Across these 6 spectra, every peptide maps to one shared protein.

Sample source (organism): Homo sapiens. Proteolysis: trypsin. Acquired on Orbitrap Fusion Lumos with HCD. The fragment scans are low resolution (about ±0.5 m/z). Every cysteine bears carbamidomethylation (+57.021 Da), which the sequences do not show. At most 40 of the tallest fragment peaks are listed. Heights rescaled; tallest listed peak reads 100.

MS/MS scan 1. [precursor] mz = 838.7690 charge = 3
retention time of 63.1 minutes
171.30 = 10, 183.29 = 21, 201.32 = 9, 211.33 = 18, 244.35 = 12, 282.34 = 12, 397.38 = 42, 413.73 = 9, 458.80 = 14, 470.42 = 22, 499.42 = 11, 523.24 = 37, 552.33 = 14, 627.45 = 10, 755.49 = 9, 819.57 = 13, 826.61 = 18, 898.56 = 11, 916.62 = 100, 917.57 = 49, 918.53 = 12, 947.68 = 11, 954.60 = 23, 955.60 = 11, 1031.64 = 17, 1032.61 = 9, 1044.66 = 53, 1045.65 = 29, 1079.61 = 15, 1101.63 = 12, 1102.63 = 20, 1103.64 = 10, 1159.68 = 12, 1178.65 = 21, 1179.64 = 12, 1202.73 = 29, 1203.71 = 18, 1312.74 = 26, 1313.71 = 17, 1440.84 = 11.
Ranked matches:
- KGLAEQQAQFTPLADPPDIEFAK (0.99)
Matched peaks: {"183.29": "y3(2+)", "201.32": "y2-17", "282.34": "b3-17", "413.73": "b8(2+)", "458.80": "y8(2+)", "499.42": "b5", "627.45": "b6", "755.49": "b7", "819.57": "y7", "826.61": "b8", "898.56": "y8-18", "916.62": "y8", "917.57": "y8 M+1", "954.60": "b9 or b18(2+)", "1031.64": "y9", "1032.61": "y9 M+1", "1101.63": "b10", "1102.63": "y10", "1103.64": "y10 M+1", "1202.73": "b11", "1203.71": "b11 M+1", "1312.74": "y12", "1313.71": "y12 M+1"}

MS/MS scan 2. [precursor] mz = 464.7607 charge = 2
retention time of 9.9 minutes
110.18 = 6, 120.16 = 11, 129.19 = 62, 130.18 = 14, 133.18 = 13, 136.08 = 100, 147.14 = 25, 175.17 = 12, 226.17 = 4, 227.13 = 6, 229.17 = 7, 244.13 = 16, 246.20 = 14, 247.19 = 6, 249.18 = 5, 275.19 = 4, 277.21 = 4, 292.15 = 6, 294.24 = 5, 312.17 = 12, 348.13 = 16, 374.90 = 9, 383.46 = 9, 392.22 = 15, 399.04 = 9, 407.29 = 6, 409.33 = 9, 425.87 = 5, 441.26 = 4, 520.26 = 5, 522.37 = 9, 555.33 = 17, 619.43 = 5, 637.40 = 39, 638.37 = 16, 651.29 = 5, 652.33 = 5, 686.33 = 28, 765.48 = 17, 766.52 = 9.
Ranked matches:
- YKDLYVK (0.99)
Matched peaks: {"129.19": "y1-18", "147.14": "y1", "229.17": "y2-17", "246.20": "y2", "275.19": "b2-17", "292.15": "b2", "383.46": "y6(2+)", "392.22": "y3-17", "407.29": "b3", "409.33": "y3", "520.26": "b4", "522.37": "y4", "619.43": "y5-18", "637.40": "y5", "638.37": "y5 M+1", "765.48": "y6", "766.52": "y6 M+1"}

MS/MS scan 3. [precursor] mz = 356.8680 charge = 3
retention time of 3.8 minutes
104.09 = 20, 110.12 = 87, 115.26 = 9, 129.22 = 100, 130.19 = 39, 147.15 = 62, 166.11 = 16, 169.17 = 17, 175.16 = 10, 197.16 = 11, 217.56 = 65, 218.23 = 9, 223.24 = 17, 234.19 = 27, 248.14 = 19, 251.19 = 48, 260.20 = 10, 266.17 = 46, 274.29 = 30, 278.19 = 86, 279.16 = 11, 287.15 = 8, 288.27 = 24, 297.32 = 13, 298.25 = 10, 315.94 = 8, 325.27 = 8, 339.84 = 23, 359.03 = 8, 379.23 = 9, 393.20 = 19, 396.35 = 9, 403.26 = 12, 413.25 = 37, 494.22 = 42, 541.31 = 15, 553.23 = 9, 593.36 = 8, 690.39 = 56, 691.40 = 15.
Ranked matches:
- LHKPVTDMK (0.99)
Matched peaks: {"104.09": "imm. M", "110.12": "imm. H", "129.22": "y1-18", "147.15": "y1", "197.16": "y3(2+)", "223.24": "a2", "251.19": "b2", "260.20": "y2-18", "278.19": "y2", "288.27": "b5(2+) or y5-18(2+)", "297.32": "y5(2+)", "379.23": "b3", "393.20": "y3", "396.35": "b7(2+)", "494.22": "y4", "593.36": "y5", "690.39": "y6", "691.40": "y6 M+1"}

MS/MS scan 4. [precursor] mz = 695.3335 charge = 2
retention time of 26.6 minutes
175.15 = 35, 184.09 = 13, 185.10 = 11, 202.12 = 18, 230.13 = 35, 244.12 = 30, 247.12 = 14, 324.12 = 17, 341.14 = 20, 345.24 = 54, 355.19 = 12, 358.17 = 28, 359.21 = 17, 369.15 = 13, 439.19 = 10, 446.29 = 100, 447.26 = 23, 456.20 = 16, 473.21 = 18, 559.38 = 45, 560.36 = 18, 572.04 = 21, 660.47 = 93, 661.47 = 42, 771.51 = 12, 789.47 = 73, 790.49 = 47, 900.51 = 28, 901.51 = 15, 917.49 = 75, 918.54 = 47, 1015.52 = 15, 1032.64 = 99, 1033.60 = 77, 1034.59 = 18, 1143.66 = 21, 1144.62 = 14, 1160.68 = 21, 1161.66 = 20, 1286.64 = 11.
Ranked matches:
- NDQDQETITGLR (0.99)
Matched peaks: {"175.15": "y1", "202.12": "a2", "230.13": "b2", "341.14": "b3-17", "345.24": "y3", "358.17": "b3", "446.29": "y4", "447.26": "y4 M+1", "456.20": "b4-17", "473.21": "b4", "559.38": "y5", "560.36": "y5 M+1", "572.04": "y10-18(2+)", "660.47": "y6", "661.47": "y6 M+1", "771.51": "y7-18", "789.47": "y7", "790.49": "y7 M+1", "900.51": "y8-17", "901.51": "y8-17 M+1", "917.49": "y8", "918.54": "y8 M+1", "1015.52": "y9-17", "1032.64": "y9", "1033.60": "y9 M+1", "1143.66": "y10-17", "1144.62": "y10-17 M+1", "1160.68": "y10", "1161.66": "y10 M+1"}

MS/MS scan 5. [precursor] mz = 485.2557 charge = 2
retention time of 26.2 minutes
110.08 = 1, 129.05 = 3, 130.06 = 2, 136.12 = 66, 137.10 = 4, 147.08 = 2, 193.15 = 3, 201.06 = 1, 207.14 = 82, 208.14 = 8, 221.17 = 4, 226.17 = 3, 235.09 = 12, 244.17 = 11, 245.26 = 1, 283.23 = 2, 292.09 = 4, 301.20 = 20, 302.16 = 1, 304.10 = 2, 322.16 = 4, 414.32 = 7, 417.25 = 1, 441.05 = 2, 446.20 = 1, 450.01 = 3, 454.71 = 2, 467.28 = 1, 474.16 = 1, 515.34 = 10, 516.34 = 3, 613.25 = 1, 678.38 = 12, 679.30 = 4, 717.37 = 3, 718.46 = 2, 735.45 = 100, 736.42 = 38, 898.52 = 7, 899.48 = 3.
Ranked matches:
- AYGYTLGPK (0.99)
Matched peaks: {"129.05": "y1-18", "136.12": "imm. Y", "147.08": "y1", "207.14": "a2", "226.17": "y2-18", "235.09": "b2", "244.17": "y2", "283.23": "y3-18", "292.09": "b3", "301.20": "y3", "414.32": "y4", "450.01": "y8(2+)", "515.34": "y5", "516.34": "y5 M+1", "678.38": "y6", "679.30": "y6 M+1", "717.37": "y7-18", "735.45": "y7", "736.42": "y7 M+1", "898.52": "y8", "899.48": "y8 M+1"}

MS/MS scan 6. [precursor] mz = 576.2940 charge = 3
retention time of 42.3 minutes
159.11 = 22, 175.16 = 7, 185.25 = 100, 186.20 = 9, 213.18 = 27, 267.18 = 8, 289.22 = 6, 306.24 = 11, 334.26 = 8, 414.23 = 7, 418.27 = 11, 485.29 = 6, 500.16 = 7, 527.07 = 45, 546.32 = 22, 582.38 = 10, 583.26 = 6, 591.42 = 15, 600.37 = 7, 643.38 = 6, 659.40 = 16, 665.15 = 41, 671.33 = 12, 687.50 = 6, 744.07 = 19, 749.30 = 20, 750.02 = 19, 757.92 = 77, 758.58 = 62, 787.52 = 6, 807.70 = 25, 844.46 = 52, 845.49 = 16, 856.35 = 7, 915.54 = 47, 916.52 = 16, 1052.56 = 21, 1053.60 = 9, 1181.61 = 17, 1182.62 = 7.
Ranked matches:
- LVWFEHAGQIQNER (0.99)
Matched peaks: {"159.11": "imm. W", "175.16": "y1", "185.25": "a2", "213.18": "b2", "418.27": "y3", "527.07": "y9(2+)", "546.32": "y4 or b4", "582.38": "b10-18(2+) or y10-18(2+)", "591.42": "y10(2+) or b10(2+)", "659.40": "y5", "665.15": "y11(2+)", "757.92": "y12(2+)", "787.52": "y6", "807.70": "y13(2+)", "844.46": "y7", "845.49": "y7 M+1", "915.54": "y8", "916.52": "y8 M+1", "1052.56": "y9", "1053.60": "y9 M+1", "1181.61": "y10 or b10"}

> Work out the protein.
Nebulin (NEB, P20929).